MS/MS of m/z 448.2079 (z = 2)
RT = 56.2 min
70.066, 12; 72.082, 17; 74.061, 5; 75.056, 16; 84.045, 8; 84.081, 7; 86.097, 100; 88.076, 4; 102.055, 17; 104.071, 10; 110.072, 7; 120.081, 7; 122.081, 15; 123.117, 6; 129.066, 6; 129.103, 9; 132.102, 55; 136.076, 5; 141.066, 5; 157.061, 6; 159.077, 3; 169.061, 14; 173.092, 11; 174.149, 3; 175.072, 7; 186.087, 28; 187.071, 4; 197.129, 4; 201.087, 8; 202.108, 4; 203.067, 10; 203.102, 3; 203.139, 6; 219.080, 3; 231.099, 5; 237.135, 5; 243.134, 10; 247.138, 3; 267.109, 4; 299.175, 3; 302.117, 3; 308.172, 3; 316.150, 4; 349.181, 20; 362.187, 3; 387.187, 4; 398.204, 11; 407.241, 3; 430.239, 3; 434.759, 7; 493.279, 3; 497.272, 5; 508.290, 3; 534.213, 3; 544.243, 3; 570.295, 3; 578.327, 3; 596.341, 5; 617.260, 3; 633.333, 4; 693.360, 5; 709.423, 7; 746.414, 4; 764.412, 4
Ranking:
* SDIAM(+15.99)TEL (probable)
Modifications: oxidation on M5; Formula: C36H62N8O16S; Calculated monoisotopic mass: 894.4004 Da; Share of listed intensity explained: 41%; Cleavages seen: 5 of 7; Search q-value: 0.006; From protein: 14-3-3 protein epsilon (YWHAE, P62258); Location: 156-163; Taxon: Homo sapiens; Neutral mass: 894.401 Da
Peak annotations:
| m/z | ion |
|---|---|
| 74.061 | immonium T |
| 84.045 | immonium E-18 |
| 86.097 | immonium L/I |
| 102.055 | immonium E |
| 132.102 | y1 |
| 175.072 | a2 |
| 203.067 | b2 |
| 243.134 | y2-18 |
| 316.150 | b3 |
| 362.187 | y3 |
| 387.187 | b4 |
| 534.213 | b5 |
| 617.260 | b6-18 |
| 693.360 | y6 |

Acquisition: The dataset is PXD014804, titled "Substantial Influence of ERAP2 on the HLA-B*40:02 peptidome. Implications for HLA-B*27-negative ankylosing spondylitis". Sample origin: Homo sapiens. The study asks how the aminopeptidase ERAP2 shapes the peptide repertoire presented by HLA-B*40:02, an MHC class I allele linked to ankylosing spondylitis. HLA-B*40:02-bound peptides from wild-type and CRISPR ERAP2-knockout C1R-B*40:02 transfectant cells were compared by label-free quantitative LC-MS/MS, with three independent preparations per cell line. Sample details: strain: HMy2.C1R transfected with HLA-B*40:02; material: B lymphoblastoid cells; extract: HLA class I-bound peptides (W6/32 immunoaffinity, acid elution). The experiment did not involve protease digestion of the sample. Data were collected with HCD fragmentation on Q Exactive.